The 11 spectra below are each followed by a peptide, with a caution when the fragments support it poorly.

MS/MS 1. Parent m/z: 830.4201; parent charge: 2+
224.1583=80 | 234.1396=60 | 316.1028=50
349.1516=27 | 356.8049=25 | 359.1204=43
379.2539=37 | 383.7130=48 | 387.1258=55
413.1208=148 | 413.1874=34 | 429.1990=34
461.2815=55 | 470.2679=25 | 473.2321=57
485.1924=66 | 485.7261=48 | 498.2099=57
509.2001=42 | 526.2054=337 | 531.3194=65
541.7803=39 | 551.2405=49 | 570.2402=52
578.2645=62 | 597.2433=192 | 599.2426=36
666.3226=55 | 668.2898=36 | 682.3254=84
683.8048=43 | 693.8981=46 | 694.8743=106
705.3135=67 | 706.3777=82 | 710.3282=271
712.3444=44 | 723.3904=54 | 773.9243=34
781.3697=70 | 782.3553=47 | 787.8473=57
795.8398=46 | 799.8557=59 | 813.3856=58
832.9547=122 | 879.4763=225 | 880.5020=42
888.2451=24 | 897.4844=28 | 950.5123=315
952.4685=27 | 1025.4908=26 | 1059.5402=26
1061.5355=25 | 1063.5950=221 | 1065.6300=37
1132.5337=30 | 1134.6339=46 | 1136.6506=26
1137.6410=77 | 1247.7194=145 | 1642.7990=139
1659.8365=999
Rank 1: N(+0.98)C(+57.02)HLAIAPNHAVVSR
Confidence: 0.90
Not ruled out: none in contention
Identified fragments: y5 at 531.3194; y8 at 879.4763; y9 at 950.5123; y10 at 1063.5950; y11 at 1134.6339; y12 at 1247.7194; b3 at 413.1208; b4 at 526.2054; b5 at 597.2433; b6 at 710.3282; b7 at 781.3697; a4 at 498.2099; prec at 1659.8365

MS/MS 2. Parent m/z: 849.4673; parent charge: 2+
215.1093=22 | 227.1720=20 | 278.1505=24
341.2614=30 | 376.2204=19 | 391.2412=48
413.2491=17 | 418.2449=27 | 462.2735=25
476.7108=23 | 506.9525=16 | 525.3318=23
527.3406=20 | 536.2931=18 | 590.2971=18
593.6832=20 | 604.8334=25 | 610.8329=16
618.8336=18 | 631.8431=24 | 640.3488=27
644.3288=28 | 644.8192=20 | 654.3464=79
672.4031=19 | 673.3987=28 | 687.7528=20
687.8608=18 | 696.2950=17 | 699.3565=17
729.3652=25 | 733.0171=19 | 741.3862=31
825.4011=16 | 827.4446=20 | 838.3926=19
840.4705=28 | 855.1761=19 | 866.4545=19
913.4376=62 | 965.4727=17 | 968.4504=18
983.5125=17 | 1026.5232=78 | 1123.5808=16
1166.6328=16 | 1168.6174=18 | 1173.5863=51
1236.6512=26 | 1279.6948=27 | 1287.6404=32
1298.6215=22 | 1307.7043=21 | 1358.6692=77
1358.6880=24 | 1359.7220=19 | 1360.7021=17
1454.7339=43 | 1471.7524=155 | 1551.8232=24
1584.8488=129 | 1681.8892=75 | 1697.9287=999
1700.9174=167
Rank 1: ILLANFLAQTEALMK + a sodium ion in place of a proton (+21.982 Da) (site open)
Confidence: 0.90
Not ruled out: none in contention
Identified fragments: y2 at 278.1505; y3 at 391.2412; y4 at 462.2735; y8 at 913.4376; y9 at 1026.5232; y10 at 1173.5863; y11 at 1287.6404; y11(2+) at 644.3288; y12 at 1358.6692; y13 at 1471.7524; y14 at 1584.8488; b2 at 227.1720; b5 at 525.3318; b6 at 672.4031; b11 at 1236.6512; b12 at 1307.7043; b14 at 1551.8232; y13-NH3 at 1454.7339; a12 at 1279.6948; prec-H2O(2+) at 840.4705; prec at 1697.9287

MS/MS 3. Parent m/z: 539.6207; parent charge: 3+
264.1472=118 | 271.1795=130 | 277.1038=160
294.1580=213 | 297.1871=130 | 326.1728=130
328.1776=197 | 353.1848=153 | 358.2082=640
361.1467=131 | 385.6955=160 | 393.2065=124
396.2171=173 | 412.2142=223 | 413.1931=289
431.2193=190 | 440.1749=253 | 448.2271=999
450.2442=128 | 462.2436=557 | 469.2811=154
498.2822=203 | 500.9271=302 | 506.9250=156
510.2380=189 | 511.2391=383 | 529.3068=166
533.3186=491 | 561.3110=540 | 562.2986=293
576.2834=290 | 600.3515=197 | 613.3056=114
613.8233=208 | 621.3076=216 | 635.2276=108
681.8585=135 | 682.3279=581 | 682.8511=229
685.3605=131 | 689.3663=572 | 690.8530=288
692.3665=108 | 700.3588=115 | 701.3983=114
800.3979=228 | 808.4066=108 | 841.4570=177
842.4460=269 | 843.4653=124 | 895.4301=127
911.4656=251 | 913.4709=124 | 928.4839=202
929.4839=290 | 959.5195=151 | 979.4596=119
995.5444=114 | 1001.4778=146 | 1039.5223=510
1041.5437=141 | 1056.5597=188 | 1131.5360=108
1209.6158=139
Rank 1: VHGPGIQSGT(-18.01)TNKPNK
Confidence: 0.70
Not ruled out: VHGPGIQS(-18.01)GTTNKPNK, probability 0.10; VHGPGIQSGTT(-18.01)NKPNK, probability 0.05
Localization is not certain.
Identified fragments (first sequence): y3 at 358.2082; y5 at 600.3515; y6 at 701.3983; y8 at 841.4570; y9 at 928.4839; y10 at 1056.5597; y12(2+) at 613.8233; y14(2+) at 690.8530; b3 at 294.1580; b5 at 448.2271; b6 at 561.3110; b7 at 689.3663; b12 at 1131.5360; y4-NH3 at 469.2811; y9-NH3 at 911.4656; y10-NH3 at 1039.5223; y12-NH3 at 1209.6158; y14-H2O(2+) at 681.8585; a6 at 533.3186

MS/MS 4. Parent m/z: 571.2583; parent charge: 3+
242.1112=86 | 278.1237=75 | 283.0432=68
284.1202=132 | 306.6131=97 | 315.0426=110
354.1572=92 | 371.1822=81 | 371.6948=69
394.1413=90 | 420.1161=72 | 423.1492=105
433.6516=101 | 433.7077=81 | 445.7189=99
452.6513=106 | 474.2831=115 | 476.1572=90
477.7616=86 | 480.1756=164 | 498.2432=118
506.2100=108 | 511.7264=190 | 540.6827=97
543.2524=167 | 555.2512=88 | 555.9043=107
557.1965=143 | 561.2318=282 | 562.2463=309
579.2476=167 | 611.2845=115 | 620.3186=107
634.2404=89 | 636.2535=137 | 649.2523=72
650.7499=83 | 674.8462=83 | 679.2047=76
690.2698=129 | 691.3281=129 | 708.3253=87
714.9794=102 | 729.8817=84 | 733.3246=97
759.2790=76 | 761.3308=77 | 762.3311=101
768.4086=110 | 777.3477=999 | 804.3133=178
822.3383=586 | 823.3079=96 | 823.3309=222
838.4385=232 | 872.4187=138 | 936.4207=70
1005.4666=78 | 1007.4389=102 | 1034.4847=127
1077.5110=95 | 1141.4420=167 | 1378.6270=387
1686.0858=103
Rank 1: GHT(-18.01)DSVQDISFDHSGK
Confidence: 0.45
Not ruled out: GHTDS(-18.01)VQDISFDHSGK, probability 0.20; GHTD(-18.01)SVQDISFDHSGK, probability 0.20
Localization is not certain.
Identified fragments (first sequence): y5 at 543.2524; y7 at 777.3477; y8(2+) at 445.7189; y9 at 1005.4666; b3 at 278.1237; b5 at 480.1756; b6 at 579.2476; b7(2+) at 354.1572; b8 at 822.3383; b10(2+) at 511.7264; y8-H2O at 872.4187; b6-H2O at 561.2318; b7-NH3 at 690.2698; b8-H2O at 804.3133

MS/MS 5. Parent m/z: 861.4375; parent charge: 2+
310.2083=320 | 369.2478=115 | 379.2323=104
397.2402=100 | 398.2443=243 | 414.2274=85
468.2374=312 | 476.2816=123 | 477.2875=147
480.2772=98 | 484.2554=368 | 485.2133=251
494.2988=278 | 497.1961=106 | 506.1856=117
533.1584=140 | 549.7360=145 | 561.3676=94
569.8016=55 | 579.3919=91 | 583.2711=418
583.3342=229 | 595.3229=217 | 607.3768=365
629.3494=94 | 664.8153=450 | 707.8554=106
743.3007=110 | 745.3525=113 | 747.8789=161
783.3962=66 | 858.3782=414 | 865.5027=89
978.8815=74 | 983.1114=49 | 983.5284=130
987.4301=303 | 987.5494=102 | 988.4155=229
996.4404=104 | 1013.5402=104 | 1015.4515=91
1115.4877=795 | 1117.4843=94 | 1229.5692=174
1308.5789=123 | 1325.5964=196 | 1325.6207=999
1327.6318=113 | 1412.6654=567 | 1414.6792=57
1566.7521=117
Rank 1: (+26.02)-LGLSPLQEDC(+57.02)VATHR
Confidence: 0.90
Not ruled out: none in contention
Identified fragments: y4 at 484.2554; y5 at 583.3342; y7 at 858.3782; y8 at 987.4301; y9 at 1115.4877; y11 at 1325.6207; y12 at 1412.6654; b3 at 310.2083; b4 at 397.2402; b5 at 494.2988; b6 at 607.3768; y8-H2O(2+) at 485.2133; y9-NH3(2+) at 549.7360; y11-NH3 at 1308.5789; b4-H2O at 379.2323; b5-H2O at 476.2816; a4 at 369.2478; int PLQED at 583.2711; int PLQEDC(+57.02) at 743.3007

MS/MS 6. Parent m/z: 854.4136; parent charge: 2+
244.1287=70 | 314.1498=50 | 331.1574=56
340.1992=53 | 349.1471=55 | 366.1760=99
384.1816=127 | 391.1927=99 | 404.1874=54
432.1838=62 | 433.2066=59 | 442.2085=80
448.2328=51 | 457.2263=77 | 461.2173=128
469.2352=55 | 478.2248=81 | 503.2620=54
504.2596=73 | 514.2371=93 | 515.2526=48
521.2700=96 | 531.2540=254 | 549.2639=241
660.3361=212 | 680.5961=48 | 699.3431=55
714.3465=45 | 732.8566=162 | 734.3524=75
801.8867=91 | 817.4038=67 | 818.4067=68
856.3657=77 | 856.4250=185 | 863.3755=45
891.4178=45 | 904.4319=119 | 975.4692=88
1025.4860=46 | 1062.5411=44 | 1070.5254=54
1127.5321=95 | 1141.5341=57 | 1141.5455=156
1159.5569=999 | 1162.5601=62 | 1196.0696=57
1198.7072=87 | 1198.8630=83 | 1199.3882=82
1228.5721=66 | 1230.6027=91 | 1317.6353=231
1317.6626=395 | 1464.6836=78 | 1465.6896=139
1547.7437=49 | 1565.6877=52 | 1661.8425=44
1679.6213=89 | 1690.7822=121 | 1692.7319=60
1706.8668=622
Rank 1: GSVFSAPSASGTPNKETA
Confidence: 0.90
Not ruled out: none in contention
Identified fragments: y4 at 448.2328; y8 at 817.4038; y9 at 904.4319; y10 at 975.4692; y12 at 1159.5569; y13 at 1230.6027; y14 at 1317.6353; y15 at 1464.6836; y15(2+) at 732.8566; b3 at 244.1287; b4 at 391.1927; b5 at 478.2248; b6 at 549.2639; b10 at 891.4178; y12-H2O at 1141.5455; b6-H2O at 531.2540; a6 at 521.2700; int PNK at 340.1992; int PNKE at 469.2352; y8 M+1 at 818.4067

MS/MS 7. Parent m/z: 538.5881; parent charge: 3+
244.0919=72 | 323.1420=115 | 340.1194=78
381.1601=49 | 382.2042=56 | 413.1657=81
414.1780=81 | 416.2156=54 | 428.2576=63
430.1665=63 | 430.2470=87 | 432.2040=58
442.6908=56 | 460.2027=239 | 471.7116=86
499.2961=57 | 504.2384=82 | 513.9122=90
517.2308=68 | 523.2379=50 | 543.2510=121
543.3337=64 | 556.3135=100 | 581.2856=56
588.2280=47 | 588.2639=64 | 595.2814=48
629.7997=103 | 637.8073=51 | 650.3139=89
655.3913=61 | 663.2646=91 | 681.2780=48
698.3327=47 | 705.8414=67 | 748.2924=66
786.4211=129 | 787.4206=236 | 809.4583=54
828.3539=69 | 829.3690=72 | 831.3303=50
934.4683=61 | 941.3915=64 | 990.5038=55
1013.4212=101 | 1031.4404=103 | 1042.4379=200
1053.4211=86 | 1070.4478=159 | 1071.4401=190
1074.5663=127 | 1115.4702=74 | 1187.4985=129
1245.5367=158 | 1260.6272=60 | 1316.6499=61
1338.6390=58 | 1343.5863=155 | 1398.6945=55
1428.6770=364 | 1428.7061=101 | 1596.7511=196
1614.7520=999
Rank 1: GHQHYGFGGEIWPK selected as M+1
Confidence: 0.90
Not ruled out: none in contention
Identified fragments: y3 at 430.2470; y4 at 543.3337; y7 at 786.4211; y9 at 990.5038; b3 at 323.1420; b4 at 460.2027; b7(2+) at 414.1780; b8(2+) at 442.6908; b9 at 941.3915; b10 at 1070.4478; b6-NH3 at 663.2646; b10-NH3 at 1053.4211; y7 M+1 at 787.4206

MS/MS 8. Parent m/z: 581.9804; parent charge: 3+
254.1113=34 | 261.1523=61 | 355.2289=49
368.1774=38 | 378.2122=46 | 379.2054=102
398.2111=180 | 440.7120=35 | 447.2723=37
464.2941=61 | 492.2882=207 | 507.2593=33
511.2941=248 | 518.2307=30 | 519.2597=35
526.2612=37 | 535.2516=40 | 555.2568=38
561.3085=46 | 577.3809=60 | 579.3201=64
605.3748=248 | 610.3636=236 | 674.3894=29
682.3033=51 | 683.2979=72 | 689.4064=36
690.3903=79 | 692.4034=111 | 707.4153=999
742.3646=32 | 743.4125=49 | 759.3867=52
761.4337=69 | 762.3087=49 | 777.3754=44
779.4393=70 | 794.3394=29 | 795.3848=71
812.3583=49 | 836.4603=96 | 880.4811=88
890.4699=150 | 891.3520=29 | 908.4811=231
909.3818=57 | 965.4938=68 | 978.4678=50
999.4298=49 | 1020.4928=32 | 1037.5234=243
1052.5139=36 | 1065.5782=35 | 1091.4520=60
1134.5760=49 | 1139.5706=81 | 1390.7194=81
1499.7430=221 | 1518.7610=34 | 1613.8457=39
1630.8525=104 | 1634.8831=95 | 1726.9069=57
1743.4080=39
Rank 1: LIQHISSEEPVLHNK
Confidence: 0.99
Not ruled out: none in contention
Identified fragments: y2 at 261.1523; y3 at 398.2111; y4 at 511.2941; y5 at 610.3636; y6 at 707.4153; y7 at 836.4603; y8 at 965.4938; y9 at 1052.5139; y10 at 1139.5706; y13(2+) at 759.3867; y14 at 1630.8525; b3 at 355.2289; b4 at 492.2882; b5 at 605.3748; b6 at 692.4034; b7 at 779.4393; b8 at 908.4811; b9 at 1037.5234; b9(2+) at 519.2597; b10 at 1134.5760; y6-NH3 at 690.3903; y13-H2O at 1499.7430; y14-NH3 at 1613.8457; b6-H2O at 674.3894; b7-H2O at 761.4337; b8-H2O at 890.4699; b9-NH3 at 1020.4928; a4 at 464.2941; a5 at 577.3809; a8 at 880.4811; int IQH at 379.2054; int PVLH at 447.2723; int PVLHN at 561.3085

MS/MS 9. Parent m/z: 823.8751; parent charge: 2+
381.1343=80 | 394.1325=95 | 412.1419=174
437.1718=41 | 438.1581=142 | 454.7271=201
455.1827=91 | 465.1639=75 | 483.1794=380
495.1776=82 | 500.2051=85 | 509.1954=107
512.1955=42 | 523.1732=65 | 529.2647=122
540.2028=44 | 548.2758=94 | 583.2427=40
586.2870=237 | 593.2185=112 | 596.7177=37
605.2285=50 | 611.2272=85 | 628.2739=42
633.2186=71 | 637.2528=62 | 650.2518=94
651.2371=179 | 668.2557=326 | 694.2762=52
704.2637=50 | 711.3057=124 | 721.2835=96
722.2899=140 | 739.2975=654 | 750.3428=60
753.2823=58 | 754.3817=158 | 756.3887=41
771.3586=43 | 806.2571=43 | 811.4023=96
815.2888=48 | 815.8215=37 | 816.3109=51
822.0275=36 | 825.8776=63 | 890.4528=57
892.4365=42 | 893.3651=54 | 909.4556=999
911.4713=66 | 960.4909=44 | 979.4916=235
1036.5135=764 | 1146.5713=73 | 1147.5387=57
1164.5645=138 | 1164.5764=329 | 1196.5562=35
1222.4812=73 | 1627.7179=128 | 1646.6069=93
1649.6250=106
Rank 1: D(-18.01)GEAGAQGAPGPAGPAGER
Confidence: 0.45
Not ruled out: DGE(-18.01)AGAQGAPGPAGPAGER, probability 0.40
Localization is not certain.
Identified fragments (first sequence): y5 at 529.2647; y6 at 586.2870; y8 at 754.3817; y9 at 811.4023; y10(2+) at 454.7271; y11 at 979.4916; y12 at 1036.5135; y13 at 1164.5764; b5 at 412.1419; b6 at 483.1794; b7 at 611.2272; b8 at 668.2557; b9 at 739.2975; b11 at 893.3651; y10-H2O at 890.4528; y13-H2O at 1146.5713; y13-NH3 at 1147.5387; b5-H2O at 394.1325; b6-H2O at 465.1639; b7-H2O at 593.2185; b8-H2O at 650.2518; b8-NH3 at 651.2371; b9-H2O at 721.2835; a6 at 455.1827; a7 at 583.2427

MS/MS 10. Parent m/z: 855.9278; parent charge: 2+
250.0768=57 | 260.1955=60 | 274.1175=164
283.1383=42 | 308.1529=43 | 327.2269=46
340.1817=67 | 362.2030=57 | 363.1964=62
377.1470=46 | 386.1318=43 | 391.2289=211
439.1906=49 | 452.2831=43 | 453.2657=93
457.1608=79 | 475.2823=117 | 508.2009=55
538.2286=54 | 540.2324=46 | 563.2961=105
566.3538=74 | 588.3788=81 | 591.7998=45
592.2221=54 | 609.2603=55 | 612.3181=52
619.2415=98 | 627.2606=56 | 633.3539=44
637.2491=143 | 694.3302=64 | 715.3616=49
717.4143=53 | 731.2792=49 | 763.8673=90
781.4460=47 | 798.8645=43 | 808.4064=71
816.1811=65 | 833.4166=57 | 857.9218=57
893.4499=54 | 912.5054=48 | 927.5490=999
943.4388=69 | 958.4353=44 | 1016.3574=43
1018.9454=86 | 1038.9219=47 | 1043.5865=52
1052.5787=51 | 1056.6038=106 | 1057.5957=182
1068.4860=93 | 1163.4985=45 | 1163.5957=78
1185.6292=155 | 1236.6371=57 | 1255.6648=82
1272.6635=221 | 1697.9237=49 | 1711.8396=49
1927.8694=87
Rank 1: GSFFSEEPLELLSQK
Confidence: 0.99
Not ruled out: none in contention
Identified fragments: y3 at 362.2030; y4 at 475.2823; y5 at 588.3788; y6 at 717.4143; y8 at 927.5490; y9 at 1056.6038; y10 at 1185.6292; y11 at 1272.6635; b4 at 439.1906; y11-NH3 at 1255.6648; b3-H2O at 274.1175; b6-H2O at 637.2491; int PLELL at 566.3538

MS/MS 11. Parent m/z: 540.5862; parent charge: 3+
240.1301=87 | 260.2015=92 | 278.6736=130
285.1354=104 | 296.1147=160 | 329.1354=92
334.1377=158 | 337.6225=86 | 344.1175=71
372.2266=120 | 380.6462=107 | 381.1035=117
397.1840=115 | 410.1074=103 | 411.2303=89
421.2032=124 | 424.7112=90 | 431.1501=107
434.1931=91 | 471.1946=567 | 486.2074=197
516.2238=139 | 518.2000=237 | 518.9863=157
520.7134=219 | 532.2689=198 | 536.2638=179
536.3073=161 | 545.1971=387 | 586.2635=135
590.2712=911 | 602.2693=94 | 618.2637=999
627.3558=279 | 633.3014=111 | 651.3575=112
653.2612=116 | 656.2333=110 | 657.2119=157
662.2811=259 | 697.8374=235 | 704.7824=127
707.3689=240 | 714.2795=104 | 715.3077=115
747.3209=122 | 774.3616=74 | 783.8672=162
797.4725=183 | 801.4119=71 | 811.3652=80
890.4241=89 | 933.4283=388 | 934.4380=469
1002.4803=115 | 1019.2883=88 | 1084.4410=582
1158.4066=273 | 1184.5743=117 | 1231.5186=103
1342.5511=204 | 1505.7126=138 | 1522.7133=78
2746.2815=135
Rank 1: HFEGFPT(-18.01)DGNFELK
Confidence: 0.55
Not ruled out: HFEGFPTD(-18.01)GNFELK, probability 0.35
Localization is not certain.
Identified fragments (first sequence): y2 at 260.2015; y4 at 536.3073; y6 at 707.3689; y9 at 1002.4803; b2 at 285.1354; b4 at 471.1946; b5 at 618.2637; b6 at 715.3077; b10 at 1084.4410; b11 at 1231.5186; b12-H2O at 1342.5511; a5 at 590.2712; int FEG at 334.1377

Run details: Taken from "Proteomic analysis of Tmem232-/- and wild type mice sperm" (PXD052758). Taxon: Mus musculus. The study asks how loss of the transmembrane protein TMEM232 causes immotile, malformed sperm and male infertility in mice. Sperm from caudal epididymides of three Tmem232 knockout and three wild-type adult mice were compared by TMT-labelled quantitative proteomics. The protein sample was treated with trypsin for digestion. MS/MS acquired on timsTOF Pro. Peaks come from MaxQuant's processed lists, in which most multiply charged fragments are given as 1+.